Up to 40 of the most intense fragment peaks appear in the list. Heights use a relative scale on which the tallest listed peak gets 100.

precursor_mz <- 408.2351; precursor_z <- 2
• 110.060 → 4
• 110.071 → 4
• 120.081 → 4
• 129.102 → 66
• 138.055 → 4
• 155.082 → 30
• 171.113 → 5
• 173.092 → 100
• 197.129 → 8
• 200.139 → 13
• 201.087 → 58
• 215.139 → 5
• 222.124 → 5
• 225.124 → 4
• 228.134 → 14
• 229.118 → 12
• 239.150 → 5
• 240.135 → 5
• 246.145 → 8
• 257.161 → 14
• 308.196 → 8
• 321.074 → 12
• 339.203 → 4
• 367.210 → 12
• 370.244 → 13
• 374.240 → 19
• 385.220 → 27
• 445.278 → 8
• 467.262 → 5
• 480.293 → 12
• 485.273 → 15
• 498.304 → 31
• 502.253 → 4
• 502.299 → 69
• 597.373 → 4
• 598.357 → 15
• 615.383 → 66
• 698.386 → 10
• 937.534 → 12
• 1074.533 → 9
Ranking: {"AEIGAKQV": 0.99}
Chemical formula: C35H62N10O12
Calculated monoisotopic mass: 814.4549 Da
Mass error: +1.0 ppm
Bond coverage: 6 of 7
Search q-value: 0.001
Annotated peaks: 171.113 int(IG), 173.092 a2, 200.139 int(AK), 201.087 b2, 228.134 y2-H2O, 229.118 y2-NH3, 246.145 y2, 257.161 int(KQ), 308.196 y6++, 370.244 int(IGAK), 374.240 y3, 385.220 int(GAKQ), 445.278 y4, 485.273 y5-NH3, 502.299 y5, 598.357 y6-NH3, 615.383 y6, 698.386 b7

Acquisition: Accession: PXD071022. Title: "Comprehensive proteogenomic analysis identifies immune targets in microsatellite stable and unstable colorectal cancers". organism=Homo sapiens. Sample details: material: primary tumor tissue (large intestine); clinical group: colorectal adenocarcinoma; extract: HLA class I peptides (W6/32 immunoprecipitation). These are peptides measured without any protease digest. Mass spectrometer used: Orbitrap Ascend.